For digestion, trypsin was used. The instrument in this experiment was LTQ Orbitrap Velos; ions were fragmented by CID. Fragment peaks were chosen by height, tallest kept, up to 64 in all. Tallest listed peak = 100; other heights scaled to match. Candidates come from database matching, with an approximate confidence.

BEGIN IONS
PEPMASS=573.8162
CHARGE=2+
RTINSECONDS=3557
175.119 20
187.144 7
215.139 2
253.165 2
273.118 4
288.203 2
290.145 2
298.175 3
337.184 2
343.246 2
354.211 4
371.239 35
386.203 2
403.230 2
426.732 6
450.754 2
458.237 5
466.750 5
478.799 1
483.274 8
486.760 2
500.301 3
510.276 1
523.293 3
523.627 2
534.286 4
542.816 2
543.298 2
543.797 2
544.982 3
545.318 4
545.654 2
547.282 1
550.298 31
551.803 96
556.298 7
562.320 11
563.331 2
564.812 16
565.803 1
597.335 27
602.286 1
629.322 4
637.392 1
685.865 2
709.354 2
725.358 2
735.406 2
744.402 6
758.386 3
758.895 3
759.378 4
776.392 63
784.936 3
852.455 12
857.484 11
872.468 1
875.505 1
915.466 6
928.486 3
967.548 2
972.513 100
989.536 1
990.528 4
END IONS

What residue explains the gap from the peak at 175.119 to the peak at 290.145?
The residue mass of asparagine (N) with deamidation is 115.027, which matches the gap of 115.026.

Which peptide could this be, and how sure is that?
TLRPEFLN[+0.9840]R (secure)

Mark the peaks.
175.119 (y1 +R), 290.145 (y2 +N[+0.9840]), 403.230 (y3 +L), 550.298 (y4 +F), 776.392 (y6 +PE), 466.750 (y7²⁺ +R), 523.293 (y8²⁺ +L), 215.139 (b2 +TL), 371.239 (b3 +R), 597.335 (b5 +PE), 744.402 (b6 +F), 857.484 (b7 +L), 972.513 (b8 +N[+0.9840]), 486.760 (b8²⁺), 273.118 (y2-NH3), 386.203 (y3-NH3), 758.386 (y6-H2O), 915.466 (y7-NH3), 458.237 (y7-NH3²⁺), 354.211 (b3-NH3), 187.144 (a2), 343.246 (a3), 564.812 (precursor-H2O²⁺)